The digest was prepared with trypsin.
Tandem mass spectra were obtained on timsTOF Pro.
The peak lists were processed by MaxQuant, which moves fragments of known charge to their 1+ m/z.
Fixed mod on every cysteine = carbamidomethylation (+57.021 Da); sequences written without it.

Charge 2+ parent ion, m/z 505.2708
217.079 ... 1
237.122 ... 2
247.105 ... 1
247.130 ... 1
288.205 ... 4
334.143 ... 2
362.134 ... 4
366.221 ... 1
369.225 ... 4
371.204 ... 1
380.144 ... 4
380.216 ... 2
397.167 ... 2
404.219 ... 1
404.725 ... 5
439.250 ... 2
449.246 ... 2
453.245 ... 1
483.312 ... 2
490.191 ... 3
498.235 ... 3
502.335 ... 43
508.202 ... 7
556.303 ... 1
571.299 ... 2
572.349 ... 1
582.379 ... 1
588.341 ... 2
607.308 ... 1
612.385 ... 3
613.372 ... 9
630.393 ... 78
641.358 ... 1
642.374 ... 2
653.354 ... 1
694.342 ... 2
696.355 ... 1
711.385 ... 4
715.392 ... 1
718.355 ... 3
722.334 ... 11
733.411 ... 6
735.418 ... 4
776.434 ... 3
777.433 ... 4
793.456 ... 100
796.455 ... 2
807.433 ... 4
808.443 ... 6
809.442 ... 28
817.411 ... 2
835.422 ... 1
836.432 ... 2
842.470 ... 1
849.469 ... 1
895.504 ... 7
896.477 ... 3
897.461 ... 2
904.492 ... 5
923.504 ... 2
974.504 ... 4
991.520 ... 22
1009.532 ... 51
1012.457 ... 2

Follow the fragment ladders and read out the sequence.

Since the precursor at m/z 505.2708 has charge 2+, its neutral mass is 1008.527 Da.

y series, reading in from the C-terminus, initial value water plus a proton (19.018):
y2 288.205: +269.187 = a mass that would fit L/I + R
y 502.335: +214.130 = a mass that would fit L/I + T
y 630.393: +128.058 = Q
y 793.456: +163.063 = Y
Remainder from the last y ion to MH+: 216.08 = a mass that would fit D + T, or E + S

Here is the b series, read from the N-terminus and starting from a proton (1.007):
b2 217.079: +216.072 = a mass that would fit D + T, or E + S
b3 380.144: +163.065 = Y
b4 508.202: +128.058 = Q
b 722.334: +214.132 = a mass that would fit L/I + T
b 835.422: +113.088 = L/I
Remaining mass between the last b ion and MH+ - H2O: 156.10 = R

The steps fix <216.072>YQ<214.132>LR, where a mass stands for residues that they leave open. Mass does not tell L from I, so L stands for either.

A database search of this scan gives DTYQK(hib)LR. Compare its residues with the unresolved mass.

216.072 Da is DT, whose residues add up to 216.075.
214.132 Da is K(hib), whose residues add up to 214.132.
Calculated mass 1008.524 Da; observed 1008.527 Da.

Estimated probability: 90%
Peak identities: y2 288.205, y3 502.335, y4 630.393, y5 793.456, b2 217.079, b3 380.144, b4 508.202, b5 722.334, b6 835.422, y4-H2O 612.385, y4-NH3 613.372, y5-NH3 776.434, y6-NH3^2 439.250, b3-H2O 362.134, b4-H2O 490.191, b6-H2O 817.411, a5 694.342, precursor 1009.532, internal-TYQK(hib) 607.308